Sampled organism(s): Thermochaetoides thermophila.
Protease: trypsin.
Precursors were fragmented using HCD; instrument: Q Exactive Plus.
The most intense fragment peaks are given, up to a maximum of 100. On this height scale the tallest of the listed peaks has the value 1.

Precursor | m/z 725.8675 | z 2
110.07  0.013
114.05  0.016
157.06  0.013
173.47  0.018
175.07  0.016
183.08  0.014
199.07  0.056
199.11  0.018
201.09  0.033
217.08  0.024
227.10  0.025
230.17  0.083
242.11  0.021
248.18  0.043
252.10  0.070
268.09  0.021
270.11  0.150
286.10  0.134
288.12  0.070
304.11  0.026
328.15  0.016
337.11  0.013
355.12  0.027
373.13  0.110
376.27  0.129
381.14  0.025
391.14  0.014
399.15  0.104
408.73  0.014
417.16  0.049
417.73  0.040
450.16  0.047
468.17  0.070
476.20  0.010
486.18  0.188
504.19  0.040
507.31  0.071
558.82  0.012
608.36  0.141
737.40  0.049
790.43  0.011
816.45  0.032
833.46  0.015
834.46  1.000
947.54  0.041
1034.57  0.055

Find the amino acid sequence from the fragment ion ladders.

The 2+ precursor at m/z 725.8675 corresponds to a neutral mass of 1449.720 Da.

Reading from the C-terminal end, the y series starts at water plus a proton (19.018):
y1 376.27: +357.25 = K(+229.16)
y2 507.31: +131.04 = M
y3 608.36: +101.05 = T
y4 737.40: +129.04 = E
y5 834.46: +97.06 = P
y6 947.54: +113.08 = L/I
y7 1034.57: +87.03 = S
Last y ion to whole peptide (MH+): 416.16 = residues left unassigned

b-ion ladder, read starting at the N-terminus, from a single proton (1.007):
b1 114.05: +113.04 = A with the terminal +42.01
b2 201.09: +87.04 = S
b3 288.12: +87.03 = S
b4 417.16: +129.04 = E
b5 504.19: +87.03 = S

The matched peptide is [Acetyl]-ASSESLPETMK[TMT6plex], calculated mass 1449.722 Da. Caveat: nothing in these steps tells L from I.

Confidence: near certain, 99%
Peak annotations:
376.27 → y1
507.31 → y2
608.36 → y3
737.40 → y4
834.46 → y5
417.73 → y5++
947.54 → y6
1034.57 → y7
114.05 → b1
201.09 → b2
288.12 → b3
417.16 → b4
504.19 → b5
816.45 → y5-H2O
408.73 → y5-H2O++
183.08 → b2-H2O
270.11 → b3-H2O
399.15 → b4-H2O
486.18 → b5-H2O
476.20 → a5
157.06 → internal SS-H2O
175.07 → internal SS
199.07 → internal SE-H2O
199.11 → internal PE-CO
217.08 → internal SE
227.10 → internal PE
286.10 → internal SSE-H2O
304.11 → internal SSE
328.15 → internal PET
391.14 → internal SSES
230.17 → whole tag